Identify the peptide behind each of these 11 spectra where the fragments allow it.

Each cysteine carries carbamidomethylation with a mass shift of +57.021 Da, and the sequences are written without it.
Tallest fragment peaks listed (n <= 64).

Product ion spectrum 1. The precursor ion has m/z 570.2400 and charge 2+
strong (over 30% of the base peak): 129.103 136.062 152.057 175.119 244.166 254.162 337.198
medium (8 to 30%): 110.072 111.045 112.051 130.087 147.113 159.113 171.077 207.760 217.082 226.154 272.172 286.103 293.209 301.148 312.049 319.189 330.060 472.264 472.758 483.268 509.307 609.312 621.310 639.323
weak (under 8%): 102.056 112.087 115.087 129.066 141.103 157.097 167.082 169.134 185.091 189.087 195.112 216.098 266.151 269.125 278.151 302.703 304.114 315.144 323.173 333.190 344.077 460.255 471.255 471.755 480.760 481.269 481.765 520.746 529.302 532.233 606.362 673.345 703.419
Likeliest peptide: TDSVSS(ph)PPNR
ID confidence: weak
Alternative assignments: TDSVS(ph)SPPNR - very weak
The peaks do not settle the modification site.
Peak assignments for the first candidate: Imm-R-NH3 112.087, y1 175.119, a2 189.087, b2 217.082, b3-H2O 286.103, b3 304.114, y4 483.268, y6-H3PO4 639.323

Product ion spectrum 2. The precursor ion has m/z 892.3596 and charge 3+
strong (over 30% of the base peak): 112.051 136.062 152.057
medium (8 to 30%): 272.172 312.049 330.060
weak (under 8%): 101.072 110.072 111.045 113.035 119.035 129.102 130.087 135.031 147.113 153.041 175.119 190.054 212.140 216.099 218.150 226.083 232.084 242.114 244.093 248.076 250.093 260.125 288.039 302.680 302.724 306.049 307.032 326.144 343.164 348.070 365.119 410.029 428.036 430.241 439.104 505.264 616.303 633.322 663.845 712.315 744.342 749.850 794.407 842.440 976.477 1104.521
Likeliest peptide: VNEDDDDDSTGS(ph)LQGASQQQSAEAK
ID confidence: weak
Alternative assignments: VNEDDDDDS(ph)TGSLQGASQQQSAEAK - very weak; VNEDDDDDST(ph)GSLQGASQQQSAEAK - very weak
The peaks do not settle the modification site.
Peak assignments for the first candidate: Imm-Q 101.072, y1-H2O 129.102, y1-NH3 130.087, y1 147.113, y2 218.150, b3 343.164, y5 505.264, y6-NH3 616.303, y6 633.322, y7-NH3 744.342, y9 976.477, y11 1104.521

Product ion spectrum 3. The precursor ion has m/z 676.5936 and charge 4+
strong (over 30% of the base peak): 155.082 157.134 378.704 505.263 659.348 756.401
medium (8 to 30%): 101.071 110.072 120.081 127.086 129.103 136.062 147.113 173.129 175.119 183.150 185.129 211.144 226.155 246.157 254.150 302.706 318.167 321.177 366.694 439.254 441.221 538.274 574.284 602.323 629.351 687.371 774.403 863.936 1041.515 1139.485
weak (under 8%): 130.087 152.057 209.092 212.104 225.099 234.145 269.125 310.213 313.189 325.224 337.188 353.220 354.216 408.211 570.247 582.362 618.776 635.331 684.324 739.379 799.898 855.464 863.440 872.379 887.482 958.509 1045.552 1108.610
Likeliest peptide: ASRGS(ph)PPPPETPIVEPGVVPGGGIEAR
ID confidence: moderate
Alternative assignments: AS(ph)RGSPPPPETPIVEPGVVPGGGIEAR - very weak
The peaks do not settle the modification site.
Peak assignments for the first candidate: y1 175.119, PGG internal 212.104, y2 246.157, PGV internal 254.150, PGGG internal 269.125, PIV internal 310.213, b7-H3PO4++ 318.167, y7-H2O++ 321.177, PGVV internal 353.220, b8-H3PO4++ 366.694, y8++ 378.704, PIVE internal 439.254, b5-H3PO4 441.221, b6-H3PO4 538.274, b11-H2O++ 570.247, y6 602.323, b12-H2O++ 618.776, b7-H3PO4 635.331, y7 659.348, b13++ 684.324, y8-NH3 739.379, y8 756.401, y9 855.464, y12 1108.610, b11-H2O 1139.485

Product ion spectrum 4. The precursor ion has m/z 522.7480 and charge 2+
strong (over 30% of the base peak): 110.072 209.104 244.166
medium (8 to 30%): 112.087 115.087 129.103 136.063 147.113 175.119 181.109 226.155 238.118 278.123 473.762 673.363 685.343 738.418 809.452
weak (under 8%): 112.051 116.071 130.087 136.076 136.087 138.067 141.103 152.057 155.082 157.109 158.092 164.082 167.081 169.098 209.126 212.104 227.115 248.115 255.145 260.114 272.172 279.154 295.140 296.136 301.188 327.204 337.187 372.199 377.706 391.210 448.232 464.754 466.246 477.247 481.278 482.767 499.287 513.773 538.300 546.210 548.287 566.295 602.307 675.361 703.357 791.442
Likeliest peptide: HASLGPGT(ph)PK
ID confidence: strong
Alternative assignments: HAS(ph)LGPGTPK - very weak
The peaks do not settle the modification site.
Peak assignments for the first candidate: Imm-H 110.072, y1-H2O 129.103, y1-NH3 130.087, y1 147.113, GP internal 155.082, a2 181.109, b2 209.104, GPG internal 212.104, y2-H2O 226.155, y2 244.166, b3-H2O 278.123, b3 296.136, y3-H3PO4 327.204, b4-H2O 391.210, b5-H2O 448.232, b5 466.246, precursor-H3PO4++ 473.762, y5-H3PO4 481.278, y6-H3PO4 538.300, b7-H2O 602.307, b8-H3PO4 703.357, y8-H3PO4 738.418, y9-H3PO4 809.452

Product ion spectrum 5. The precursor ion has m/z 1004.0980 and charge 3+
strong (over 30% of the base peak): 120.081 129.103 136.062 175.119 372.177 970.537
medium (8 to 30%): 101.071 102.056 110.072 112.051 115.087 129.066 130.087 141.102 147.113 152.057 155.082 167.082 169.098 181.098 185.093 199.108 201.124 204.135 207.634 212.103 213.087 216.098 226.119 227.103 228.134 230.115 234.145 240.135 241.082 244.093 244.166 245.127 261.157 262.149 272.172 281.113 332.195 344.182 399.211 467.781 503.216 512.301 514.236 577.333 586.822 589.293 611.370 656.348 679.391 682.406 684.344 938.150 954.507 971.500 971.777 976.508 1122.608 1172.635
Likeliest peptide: GRQGDGIPAVDDAEKEDS(ph)DEDVAELSGR
ID confidence: weak
Alternative assignments: GRQGDGIPAVDDAEKEDSDEDVAELS(ph)GR - very weak
The peaks do not settle the modification site.
Peak assignments for the first candidate: Imm-Q 101.071, Imm-E 102.056, y1 175.119, b4 399.211, b5 514.236, a7 656.348, b7 684.344

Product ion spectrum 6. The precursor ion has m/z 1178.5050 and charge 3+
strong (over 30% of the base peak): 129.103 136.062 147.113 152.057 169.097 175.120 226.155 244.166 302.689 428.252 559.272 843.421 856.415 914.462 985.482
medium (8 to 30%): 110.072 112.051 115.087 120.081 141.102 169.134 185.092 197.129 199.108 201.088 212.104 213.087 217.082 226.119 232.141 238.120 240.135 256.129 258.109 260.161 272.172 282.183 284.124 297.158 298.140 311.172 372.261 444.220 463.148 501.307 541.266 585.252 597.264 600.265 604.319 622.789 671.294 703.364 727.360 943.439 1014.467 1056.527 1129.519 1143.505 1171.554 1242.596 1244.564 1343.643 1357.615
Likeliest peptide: KATEEPAESAETVDTMDTTADADAAAAS(ph)SDEKPK
ID confidence: strong
Alternative assignments: KATEEPAESAETVDTMDTTADADAAAASS(ph)DEKPK - very weak
The peaks do not settle the modification site.
Peak assignments for the first candidate: y1-H2O 129.103, y1 147.113, y2-H2O 226.155, y2 244.166, ADA internal 258.109, EPA internal 298.140, y3 372.261, DTMD internal 463.148, y4 501.307, b5-H2O 541.266, b5 559.272, PAESAE internal 585.252, b12++ 622.789, y6 703.364, b7 727.360, y8-H3PO4 843.421, b8 856.415, y9-H3PO4 914.462, b9 943.439, y10-H3PO4 985.482, b10 1014.467, y11-H3PO4 1056.527, b11 1143.505, y12-H3PO4 1171.554, y13-H3PO4 1242.596, b12 1244.564, b13 1343.643, y14-H3PO4 1357.615

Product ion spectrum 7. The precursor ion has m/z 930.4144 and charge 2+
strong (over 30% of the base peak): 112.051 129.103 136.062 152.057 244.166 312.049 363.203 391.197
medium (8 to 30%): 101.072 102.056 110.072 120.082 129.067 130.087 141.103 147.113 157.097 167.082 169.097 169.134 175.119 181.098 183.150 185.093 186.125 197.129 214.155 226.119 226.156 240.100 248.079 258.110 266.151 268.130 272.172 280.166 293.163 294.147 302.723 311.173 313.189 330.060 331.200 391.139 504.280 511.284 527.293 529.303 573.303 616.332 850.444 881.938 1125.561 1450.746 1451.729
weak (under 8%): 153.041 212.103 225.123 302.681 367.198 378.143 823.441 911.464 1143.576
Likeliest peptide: QIS(ph)PLSTS(ph)GNVSPTSPK
ID confidence: very weak
Alternative assignments: QIS(ph)PLS(ph)TSGNVSPTSPK - very weak; QIS(ph)PLST(ph)SGNVSPTSPK - very weak; QIS(ph)PLSTSGNVS(ph)PTSPK - very weak
The peaks do not settle the modification site.
Peak assignments for the first candidate: a1 101.072, y1-H2O 129.103, y1-NH3 130.087, y1 147.113, a2 214.155, b2-NH3 225.123, y2-H2O 226.156, y2 244.166, b3-H3PO4 311.173, y3-H2O 313.189, y3 331.200, b3-H2O 391.139, y5-H2O 511.284, y5 529.303, y6 616.332, y12-H3PO4 1143.576

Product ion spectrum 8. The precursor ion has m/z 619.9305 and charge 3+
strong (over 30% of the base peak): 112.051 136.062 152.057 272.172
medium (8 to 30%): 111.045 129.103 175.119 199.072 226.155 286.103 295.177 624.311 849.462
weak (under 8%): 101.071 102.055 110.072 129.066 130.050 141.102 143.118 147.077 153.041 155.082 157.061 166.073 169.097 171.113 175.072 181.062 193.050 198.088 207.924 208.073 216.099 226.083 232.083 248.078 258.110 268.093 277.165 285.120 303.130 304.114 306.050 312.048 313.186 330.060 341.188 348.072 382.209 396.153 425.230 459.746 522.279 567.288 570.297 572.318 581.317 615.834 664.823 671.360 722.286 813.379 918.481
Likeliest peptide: (ac)-SSSQS(ph)PKSPKGPES(ph)PR
ID confidence: weak
Alternative assignments: (ac)-SSSQSPKS(ph)PKGPES(ph)PR - very weak
The peaks do not settle the modification site.
Peak assignments for the first candidate: Imm-Q 101.071, a1 102.055, b1 130.050, y1 175.119, b2-H2O 199.072, y2 272.172, SSQ-H2O internal 285.120, b3-H2O 286.103, PKS-H2O internal 295.177, SSQ internal 303.130, b3 304.114, PKS internal 313.186, y8-H3PO4++ 425.230, y5-H3PO4 567.288, y11-H3PO4++ 581.317, y6-H3PO4 624.311, y12-H3PO4++ 664.823, y6 722.286, b8-H3PO4 813.379, y8-H3PO4 849.462

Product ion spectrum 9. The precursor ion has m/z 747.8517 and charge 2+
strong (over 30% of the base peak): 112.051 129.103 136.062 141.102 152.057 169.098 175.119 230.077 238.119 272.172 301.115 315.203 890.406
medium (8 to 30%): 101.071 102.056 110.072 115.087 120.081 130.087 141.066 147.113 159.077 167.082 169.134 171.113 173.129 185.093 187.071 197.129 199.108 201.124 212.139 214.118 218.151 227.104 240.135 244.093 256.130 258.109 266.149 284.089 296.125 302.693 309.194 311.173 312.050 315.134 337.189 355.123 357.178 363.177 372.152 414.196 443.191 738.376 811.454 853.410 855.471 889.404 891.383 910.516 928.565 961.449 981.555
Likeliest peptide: NDAAAVNLTATT(ph)PR
ID confidence: weak
Alternative assignments: NDAAAVNLT(ph)ATTPR - very weak; NDAAAVNLTAT(ph)TPR - very weak
The peaks do not settle the modification site.
Peak assignments for the first candidate: y1 175.119, AAA internal 214.118, b2 230.077, DAA internal 258.109, y2 272.172, b3-NH3 284.089, b3 301.115, b4-NH3 355.123, b4 372.152, b5 443.191, b9-NH3 853.410, y8-H3PO4 855.471

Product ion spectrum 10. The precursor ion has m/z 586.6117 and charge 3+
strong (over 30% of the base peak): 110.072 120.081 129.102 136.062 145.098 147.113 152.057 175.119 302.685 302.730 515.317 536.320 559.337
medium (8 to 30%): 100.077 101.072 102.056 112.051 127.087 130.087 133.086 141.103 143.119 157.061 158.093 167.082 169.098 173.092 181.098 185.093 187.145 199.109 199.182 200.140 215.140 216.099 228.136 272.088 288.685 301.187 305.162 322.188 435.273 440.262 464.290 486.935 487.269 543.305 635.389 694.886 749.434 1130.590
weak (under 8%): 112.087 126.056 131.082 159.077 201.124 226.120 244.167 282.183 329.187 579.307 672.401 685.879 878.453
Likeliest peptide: SDS(ph)PRKEENVTLFR
ID confidence: moderate
Alternative assignments: S(ph)DSPRKEENVTLFR - very weak
The peaks do not settle the modification site.
Peak assignments for the first candidate: Imm-E 102.056, Imm-R-NH3 112.087, Imm-F 120.081, y1-NH3 158.093, y1 175.119, b3-H3PO4 272.088, y2-NH3 305.162, y2 322.188, y3 435.273, y4 536.320, y5 635.389, y11-H2O++ 685.879, y11++ 694.886, y6 749.434

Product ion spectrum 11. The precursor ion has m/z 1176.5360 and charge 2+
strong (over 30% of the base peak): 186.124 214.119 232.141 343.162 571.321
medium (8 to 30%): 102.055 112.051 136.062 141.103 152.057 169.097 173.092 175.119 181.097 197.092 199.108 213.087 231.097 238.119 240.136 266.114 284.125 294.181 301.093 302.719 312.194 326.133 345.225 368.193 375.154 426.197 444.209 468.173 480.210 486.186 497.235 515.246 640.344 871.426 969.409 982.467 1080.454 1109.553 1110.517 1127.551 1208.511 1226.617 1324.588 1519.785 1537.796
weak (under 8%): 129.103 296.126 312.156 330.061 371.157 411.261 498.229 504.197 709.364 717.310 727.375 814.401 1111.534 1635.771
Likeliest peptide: NVETASDPTIVQQGSSS(ph)PELGR
ID confidence: strong
Alternative assignments: -
Peak assignments: Imm-E 102.055, TA internal 173.092, y1 175.119, PT-H2O internal 181.097, a2 186.124, b2-NH3 197.092, PT internal 199.108, DP internal 213.087, b2 214.119, ET internal 231.097, y2 232.141, PTI-H2O internal 294.181, PTI internal 312.194, b3-NH3 326.133, b3 343.162, y3 345.225, ASDP internal 371.157, TASD internal 375.154, PTIV internal 411.261, b4-H2O 426.197, b4 444.209, b5-H2O 497.235, b5 515.246, y5 571.321, y6-H3PO4 640.344, b7 717.310, y7-H3PO4 727.375, y8-H3PO4 814.401, y9-H3PO4 871.426, y9 969.409, b11-H2O 1109.553, b11 1127.551, y12-H3PO4 1226.617, y12 1324.588, y15-H3PO4 1537.796, y15 1635.771

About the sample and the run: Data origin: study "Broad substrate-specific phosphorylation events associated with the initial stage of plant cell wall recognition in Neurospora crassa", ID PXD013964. Sample source (organism): Neurospora crassa. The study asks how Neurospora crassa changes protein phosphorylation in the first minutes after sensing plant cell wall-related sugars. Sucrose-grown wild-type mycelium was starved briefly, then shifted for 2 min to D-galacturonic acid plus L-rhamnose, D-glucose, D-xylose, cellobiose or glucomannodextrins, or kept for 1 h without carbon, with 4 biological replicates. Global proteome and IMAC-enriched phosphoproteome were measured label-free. The enzyme used for digestion was trypsin. Mass spectrometer used: Q Exactive.